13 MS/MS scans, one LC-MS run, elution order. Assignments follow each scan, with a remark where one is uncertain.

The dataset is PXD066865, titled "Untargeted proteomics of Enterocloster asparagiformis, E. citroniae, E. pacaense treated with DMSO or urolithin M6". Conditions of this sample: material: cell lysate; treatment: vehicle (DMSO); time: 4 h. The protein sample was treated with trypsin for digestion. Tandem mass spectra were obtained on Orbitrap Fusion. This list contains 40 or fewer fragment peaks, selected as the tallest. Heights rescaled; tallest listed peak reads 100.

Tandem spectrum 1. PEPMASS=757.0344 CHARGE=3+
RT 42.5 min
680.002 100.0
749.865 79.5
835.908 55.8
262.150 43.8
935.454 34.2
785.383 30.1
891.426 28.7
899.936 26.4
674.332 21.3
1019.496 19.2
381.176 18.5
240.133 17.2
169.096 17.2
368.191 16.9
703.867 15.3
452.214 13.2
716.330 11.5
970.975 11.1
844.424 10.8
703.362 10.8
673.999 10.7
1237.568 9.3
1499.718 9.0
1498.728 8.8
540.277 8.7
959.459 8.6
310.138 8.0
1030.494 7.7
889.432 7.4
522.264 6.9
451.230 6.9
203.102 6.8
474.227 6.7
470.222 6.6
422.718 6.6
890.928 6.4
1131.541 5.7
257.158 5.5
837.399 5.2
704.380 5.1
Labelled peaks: y2 +SR = 262.150, y4 +PD = 474.227, y7 +GNA = 716.330, y8 +K = 844.424, y8++ = 422.718, y9 +D = 959.459, y10 +A = 1030.494, y11 +T = 1131.541, y15 = 1498.728, y15++ = 749.865, y16++ +A = 785.383, y17++ +T = 835.908, y18++ +Q = 899.936, y19++ +A = 935.454, y20++ +A = 970.975, y21++ +P = 1019.496, y21+++ = 680.002, b5 = 470.222, y18-H2O++ = 890.928, y18-NH3++ = 891.426, b3-H2O = 310.138, b4-H2O = 381.176, b5-H2O = 452.214, b19-NH3++ = 889.432, a2 = 203.102, internal PA = 169.096, internal PAA = 240.133, internal PAAQ = 368.191, internal PAAQTA = 540.277
Hits:
  ETPAAQTAPAAQTADKGNAPDSR isolated at M+1	0.99
Modifications: none | Elemental formula: C92H150N30O37

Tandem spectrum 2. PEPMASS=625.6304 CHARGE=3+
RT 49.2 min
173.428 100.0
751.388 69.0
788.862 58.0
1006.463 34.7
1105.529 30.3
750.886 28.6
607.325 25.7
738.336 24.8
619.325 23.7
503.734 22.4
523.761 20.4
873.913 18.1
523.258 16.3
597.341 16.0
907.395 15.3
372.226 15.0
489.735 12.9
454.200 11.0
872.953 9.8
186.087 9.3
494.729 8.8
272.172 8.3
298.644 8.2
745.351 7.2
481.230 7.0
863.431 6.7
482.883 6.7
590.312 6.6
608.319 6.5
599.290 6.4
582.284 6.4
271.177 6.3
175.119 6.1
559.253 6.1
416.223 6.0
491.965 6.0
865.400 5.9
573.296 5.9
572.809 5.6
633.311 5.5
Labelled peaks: y5 = 582.284, y6 +Y = 745.351, y12++ = 738.336, y13++ +T = 788.862, y15++ +GL = 873.913, b3 +GAG = 186.087, y15-NH3++ = 865.400
Hits:
  GAGLTGEK(cm)DDKYYQSGK	0.20
  GAGLTGEKDDK(cm)YYQSGK	0.20
The doubt is over which residue is modified.

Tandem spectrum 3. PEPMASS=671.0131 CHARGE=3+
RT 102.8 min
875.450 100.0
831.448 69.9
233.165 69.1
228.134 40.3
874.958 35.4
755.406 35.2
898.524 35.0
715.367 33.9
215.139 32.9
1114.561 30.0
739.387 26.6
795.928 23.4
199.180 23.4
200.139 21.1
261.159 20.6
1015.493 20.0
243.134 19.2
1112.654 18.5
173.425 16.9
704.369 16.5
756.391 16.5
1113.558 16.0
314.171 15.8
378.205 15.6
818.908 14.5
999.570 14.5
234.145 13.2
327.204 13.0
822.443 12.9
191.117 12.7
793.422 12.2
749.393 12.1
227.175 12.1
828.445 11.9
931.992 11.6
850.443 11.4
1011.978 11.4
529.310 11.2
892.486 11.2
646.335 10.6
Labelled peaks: y2 +SK = 234.145, y11++ = 704.369, y13++ +ND = 818.908, y14++ +L = 875.450, y15++ +I = 931.992, b2 +FI = 261.159, b13++ = 831.448, b13-H2O++ = 822.443, a2 = 233.165
Hits:
  FILNDIEHKQLFYDSK isolated at M+1	0.55

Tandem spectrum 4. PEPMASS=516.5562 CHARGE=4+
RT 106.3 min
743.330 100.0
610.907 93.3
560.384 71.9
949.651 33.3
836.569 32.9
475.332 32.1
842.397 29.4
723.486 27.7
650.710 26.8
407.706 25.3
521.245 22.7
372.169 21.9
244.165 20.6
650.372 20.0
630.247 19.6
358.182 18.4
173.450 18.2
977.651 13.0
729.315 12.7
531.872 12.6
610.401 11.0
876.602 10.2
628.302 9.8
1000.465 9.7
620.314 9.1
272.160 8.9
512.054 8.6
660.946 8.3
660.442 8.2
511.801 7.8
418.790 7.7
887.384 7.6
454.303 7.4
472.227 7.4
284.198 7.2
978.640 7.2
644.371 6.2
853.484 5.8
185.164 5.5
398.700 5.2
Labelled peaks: y2 +PK = 244.165, y4 +PL = 454.303, y5 +R = 610.401, y6 +L = 723.486, y7 +L = 836.569, y7++ = 418.790, y8 +L = 949.651, y8++ = 475.332, y9++ +I = 531.872, y10++ +G = 560.384, y11++ +T = 610.907, y12++ +V = 660.442, y17+++ = 650.372, b5 = 628.302, b6 +D = 743.330, b6++ = 372.169, b7 +V = 842.397, b8++ +T = 472.227, b9 +G = 1000.465, b15++ = 853.484, p-H2O++++ = 511.801, internal TGI = 272.160, internal GIL = 284.198, p-H2O++++ iso1 = 512.054, y17+++ iso1 = 650.710, y12++ iso1 = 660.946
Hits:
  INRDEDVTGILLLRPLPK isolated at M+1	0.99
Modifications: none | Elemental formula: C92H160N26O27

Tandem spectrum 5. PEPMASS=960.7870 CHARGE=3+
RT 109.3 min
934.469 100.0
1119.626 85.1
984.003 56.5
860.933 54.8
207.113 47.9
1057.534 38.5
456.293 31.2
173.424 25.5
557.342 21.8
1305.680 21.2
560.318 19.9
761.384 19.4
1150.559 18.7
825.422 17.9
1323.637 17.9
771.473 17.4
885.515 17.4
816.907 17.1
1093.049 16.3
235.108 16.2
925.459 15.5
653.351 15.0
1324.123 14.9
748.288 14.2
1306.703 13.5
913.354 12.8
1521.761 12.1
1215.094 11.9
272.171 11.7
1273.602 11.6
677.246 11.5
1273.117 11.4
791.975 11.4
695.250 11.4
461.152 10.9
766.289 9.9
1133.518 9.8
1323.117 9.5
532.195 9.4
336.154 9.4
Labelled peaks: y4 = 456.293, y5 +T = 557.342, y7 +TI = 771.473, y8 +N = 885.515, y10 +PH = 1119.626, y10++ = 560.318, y12 +GE = 1305.680, y12++ = 653.351, y14 +TD = 1521.761, y14++ = 761.384, y15++ +Q = 825.422, y16++ +A = 860.933, y17++ +F = 934.469, y18++ +V = 984.003, y19++ +F = 1057.534, y20++ +A = 1093.049, y21++ +D = 1150.559, y22++ +E = 1215.094, y24++ +TD = 1323.117, b2 +AY = 235.108, b3 +T = 336.154, b6 +DED = 695.250, b7 +A = 766.289, b8 +F = 913.354, y15-NH3++ = 816.907, y17-H2O++ = 925.459, b6-H2O = 677.246, b7-H2O = 748.288, a2 = 207.113, internal TDED = 461.152
Hits:
  AYTDEDAFVFAQTDGEPHNTITPIAR isolated at M+1	0.99
Modifications: none | Elemental formula: C127H187N33O44

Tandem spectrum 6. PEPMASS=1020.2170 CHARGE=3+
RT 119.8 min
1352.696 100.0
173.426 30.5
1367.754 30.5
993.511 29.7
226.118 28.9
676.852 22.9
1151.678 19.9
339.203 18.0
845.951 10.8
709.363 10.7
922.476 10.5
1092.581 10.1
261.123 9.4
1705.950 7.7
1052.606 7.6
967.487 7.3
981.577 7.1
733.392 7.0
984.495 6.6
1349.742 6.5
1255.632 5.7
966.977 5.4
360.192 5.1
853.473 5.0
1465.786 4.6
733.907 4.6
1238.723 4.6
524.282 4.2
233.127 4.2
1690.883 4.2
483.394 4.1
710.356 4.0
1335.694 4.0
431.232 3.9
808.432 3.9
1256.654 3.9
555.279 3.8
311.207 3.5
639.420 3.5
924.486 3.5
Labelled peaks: y4 = 524.282, y6 +NA = 709.363, y7 +V = 808.432, y8 +N = 922.476, y9 +A = 993.511, y10 +V = 1092.581, y12 +PY = 1352.696, y12++ = 676.852, y13 +I = 1465.786, y13++ = 733.392, y15 +PQ = 1690.883, y15++ = 845.951, b6 = 639.420, b9 +ENV = 981.577, b10 +A = 1052.606, b11 +V = 1151.678, b12 +S = 1238.723, b13 +E = 1367.754, b16 +PQI = 1705.950, b16++ = 853.473, b6-H2O++ = 311.207, b13-H2O = 1349.742, internal PQ = 226.118, internal PY-CO = 233.127, internal PY = 261.123, internal PQI = 339.203, internal PYV = 360.192, internal PYVA = 431.232
Hits:
  KLGQVLENVAVSEPQIPYVANVNASYVR isolated at M+1	0.99
Modifications: none | Elemental formula: C137H221N37O42

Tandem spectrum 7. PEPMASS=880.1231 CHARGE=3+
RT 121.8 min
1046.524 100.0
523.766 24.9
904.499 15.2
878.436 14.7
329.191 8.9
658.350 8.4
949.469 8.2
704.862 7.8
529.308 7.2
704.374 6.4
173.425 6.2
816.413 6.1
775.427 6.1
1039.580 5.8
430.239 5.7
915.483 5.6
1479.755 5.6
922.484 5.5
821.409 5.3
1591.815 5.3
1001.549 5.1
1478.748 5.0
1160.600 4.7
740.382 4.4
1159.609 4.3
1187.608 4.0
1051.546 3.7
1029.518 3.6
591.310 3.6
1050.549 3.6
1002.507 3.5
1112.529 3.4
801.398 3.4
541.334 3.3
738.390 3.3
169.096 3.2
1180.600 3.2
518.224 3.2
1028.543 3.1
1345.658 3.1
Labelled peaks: y3 +PGR = 329.191, y4 +T = 430.239, y5 +V = 529.308, y6 +E = 658.350, y7 +Y = 821.409, y8 +G = 878.436, y9 +A = 949.469, y10 +P = 1046.524, y10++ = 523.766, y11 +L = 1159.609, y13 +DA = 1345.658, b5 = 541.334, b7 +YA = 775.427, b9 +FQ = 1050.549, b13 = 1478.748, b14 +L = 1591.815, b8-H2O = 904.499, internal PA = 169.096, internal PAGYE = 518.224, b9 iso1 = 1051.546, b13 iso1 = 1479.755
Hits:
  IAKVEYAFQELDALPAGYEVTPGR isolated at M+1	0.98
Modifications: none | Elemental formula: C121H185N29O37

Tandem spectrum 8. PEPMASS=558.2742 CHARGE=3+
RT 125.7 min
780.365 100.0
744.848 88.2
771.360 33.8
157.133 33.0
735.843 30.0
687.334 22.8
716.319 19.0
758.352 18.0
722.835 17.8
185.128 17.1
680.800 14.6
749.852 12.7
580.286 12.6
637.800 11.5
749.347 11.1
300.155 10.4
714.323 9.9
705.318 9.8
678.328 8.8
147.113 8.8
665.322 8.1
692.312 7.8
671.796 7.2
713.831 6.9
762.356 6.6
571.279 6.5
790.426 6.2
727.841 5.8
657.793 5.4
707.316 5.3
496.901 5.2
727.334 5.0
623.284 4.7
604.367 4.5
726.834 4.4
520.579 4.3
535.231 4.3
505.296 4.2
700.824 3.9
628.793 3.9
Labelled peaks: y1 +K = 147.113, y5 = 505.296, y6 +V = 604.367, y7 +E(ca) = 771.360, y11++ = 580.286, y12++ +D = 637.800, y13++ +V = 687.334, y14++ +D = 744.848, y14+++ = 496.901, y15++ +A = 780.365, y15+++ = 520.579, b2 +LA = 185.128, b3 +D = 300.155, y11-H2O++ = 571.279, y12-H2O++ = 628.793, y13-H2O++ = 678.328, y14-H2O++ = 735.843, a2 = 157.133
Hits:
  LADVDAFLGEVGTTVK plus a calcium ion in place of two protons (+37.947 Da), site not determined	0.90

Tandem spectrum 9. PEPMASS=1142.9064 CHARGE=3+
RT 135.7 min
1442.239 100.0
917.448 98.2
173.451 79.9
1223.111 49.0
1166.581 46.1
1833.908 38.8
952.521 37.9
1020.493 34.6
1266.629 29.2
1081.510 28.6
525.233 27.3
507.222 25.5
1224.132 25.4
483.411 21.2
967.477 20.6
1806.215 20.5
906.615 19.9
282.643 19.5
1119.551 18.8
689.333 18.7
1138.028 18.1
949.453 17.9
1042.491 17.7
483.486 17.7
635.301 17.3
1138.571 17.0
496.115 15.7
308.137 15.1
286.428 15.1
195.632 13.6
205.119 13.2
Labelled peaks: y8 = 949.453, y9 +A = 1020.493, y10 +V = 1119.551, y11 +F = 1266.629, y17 = 1833.908, y17++ = 917.448, y20++ +NDV = 1081.510, y22++ +GL = 1166.581, y23++ +L = 1223.111, y27++ = 1442.239, b6-H2O = 525.233
Hits:
  EAGPSTPVEILGLNDVPNAGEVFVATESEKEAR isolated at M+1	0.90
Modifications: none | Elemental formula: C148H237N39O54

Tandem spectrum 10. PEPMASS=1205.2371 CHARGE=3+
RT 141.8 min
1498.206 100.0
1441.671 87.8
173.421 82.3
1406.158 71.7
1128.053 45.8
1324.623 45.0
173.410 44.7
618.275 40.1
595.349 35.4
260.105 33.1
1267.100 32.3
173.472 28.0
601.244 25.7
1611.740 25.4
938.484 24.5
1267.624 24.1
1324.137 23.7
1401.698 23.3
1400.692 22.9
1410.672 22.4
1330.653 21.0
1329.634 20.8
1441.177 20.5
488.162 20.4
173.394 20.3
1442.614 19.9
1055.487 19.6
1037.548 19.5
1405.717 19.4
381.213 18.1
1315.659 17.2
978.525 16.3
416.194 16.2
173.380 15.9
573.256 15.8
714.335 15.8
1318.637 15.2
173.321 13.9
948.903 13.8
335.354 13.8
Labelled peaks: y3 +YAK = 381.213, y5 +TL = 595.349, y8 +DLD = 938.484, y9 +V = 1037.548, y11 +EY = 1329.634, y12 +A = 1400.692, y20++ = 1128.053, y22++ +N(deam)Y = 1267.100, y23++ +D = 1324.623, y24++ +Y = 1406.158, y25++ +A = 1441.671, y26++ +L = 1498.206, b3 +AMG = 260.105, b6 +MNI = 618.275, b5-NH3 = 488.162, b6-NH3 = 601.244, b7-NH3 = 714.335, internal GMNI = 416.194, y12 iso1 = 1401.698
Hits:
  AMGMNILAYDN(deam)YPNESGKEIAEYVDLDTLYAK isolated at M+1	0.85
Modifications: deamidation on N11 | Elemental formula: C160H242N36O55S2

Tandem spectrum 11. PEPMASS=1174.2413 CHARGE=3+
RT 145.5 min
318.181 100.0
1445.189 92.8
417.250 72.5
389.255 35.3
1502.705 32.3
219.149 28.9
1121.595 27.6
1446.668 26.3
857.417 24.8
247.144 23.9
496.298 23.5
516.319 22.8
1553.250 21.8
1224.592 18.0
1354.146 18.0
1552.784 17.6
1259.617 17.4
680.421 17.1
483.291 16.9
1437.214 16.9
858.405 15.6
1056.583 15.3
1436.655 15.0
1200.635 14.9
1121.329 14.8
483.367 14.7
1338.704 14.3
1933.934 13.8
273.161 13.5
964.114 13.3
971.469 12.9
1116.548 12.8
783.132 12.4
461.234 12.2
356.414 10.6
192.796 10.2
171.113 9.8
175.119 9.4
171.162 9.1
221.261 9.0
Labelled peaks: y1 +R = 175.119, y4 +LAH = 496.298, y6 +AI = 680.421, y27++ = 1445.189, y28++ +D = 1502.705, b2 +AV = 171.113, b3 +F = 318.181, b4 +V = 417.250, b5 +V = 516.319, y15-NH3++ = 858.405, a4 = 389.255, internal VF-CO = 219.149, internal VF = 247.144
Hits:
  AVFVVDPSSTANTANIAELC[+58.0055]EESGNYVAILAHR isolated at M+1	0.90

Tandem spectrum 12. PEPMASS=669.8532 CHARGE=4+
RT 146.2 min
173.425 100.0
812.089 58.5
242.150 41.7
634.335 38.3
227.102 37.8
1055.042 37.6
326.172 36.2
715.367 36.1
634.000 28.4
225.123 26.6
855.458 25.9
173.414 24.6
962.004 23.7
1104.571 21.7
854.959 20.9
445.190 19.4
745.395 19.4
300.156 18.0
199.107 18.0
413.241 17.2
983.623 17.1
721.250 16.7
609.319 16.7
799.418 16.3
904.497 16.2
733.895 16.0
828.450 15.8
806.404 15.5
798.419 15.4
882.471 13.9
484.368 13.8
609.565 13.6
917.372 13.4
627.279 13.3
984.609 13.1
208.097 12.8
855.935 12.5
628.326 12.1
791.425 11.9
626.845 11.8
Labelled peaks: y6 = 745.395, y7 +H = 882.471, y10++ +IKE = 626.845, y12++ +DV = 733.895, y13++ +E = 798.419, y14++ +L = 854.959, y15++ +V = 904.497, y16++ +D = 962.004, y17++ +W = 1055.042, y18++ +V = 1104.571, y20+++ +PE = 812.089, y20++++ = 609.319, b2 +LQ = 242.150, b2-NH3 = 225.123, internal PEV = 326.172, internal PEVWD = 627.279, y20++++ iso1 = 609.565, y14++ iso1 = 855.458
Hits:
  LQPEVWDVLEDVIKEHPVM(ox)LNR isolated at M+1	0.99
Modifications: oxidation on M19 | Elemental formula: C120H191N31O36S

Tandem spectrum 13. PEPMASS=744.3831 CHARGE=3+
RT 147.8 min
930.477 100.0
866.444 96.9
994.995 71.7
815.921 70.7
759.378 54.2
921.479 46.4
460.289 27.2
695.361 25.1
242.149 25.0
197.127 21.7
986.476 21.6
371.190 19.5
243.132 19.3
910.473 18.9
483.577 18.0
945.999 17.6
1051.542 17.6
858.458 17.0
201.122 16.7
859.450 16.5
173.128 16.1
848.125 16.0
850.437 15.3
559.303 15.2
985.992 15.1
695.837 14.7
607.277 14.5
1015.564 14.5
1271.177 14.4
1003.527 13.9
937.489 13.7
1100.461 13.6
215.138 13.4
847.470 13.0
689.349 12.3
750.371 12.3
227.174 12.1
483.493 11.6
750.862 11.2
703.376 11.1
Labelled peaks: y4 = 460.289, y12++ = 695.361, y13++ +Q = 759.378, y14++ +I = 815.921, y15++ +T = 866.444, y16++ +Q = 930.477, y17++ +E = 994.995, y18++ +L = 1051.542, b3 +GAL = 242.149, b4 +E = 371.190, y13-H2O++ = 750.371, y13-NH3++ = 750.862, y16-H2O++ = 921.479, y17-H2O++ = 985.992, y17-NH3++ = 986.476, internal TI-H2O = 197.127, internal TI = 215.138, internal LE = 243.132
Hits:
  GALEQTIQDTERLAEDLATR isolated at M+1	0.90
Modifications: none | Elemental formula: C92H156N28O36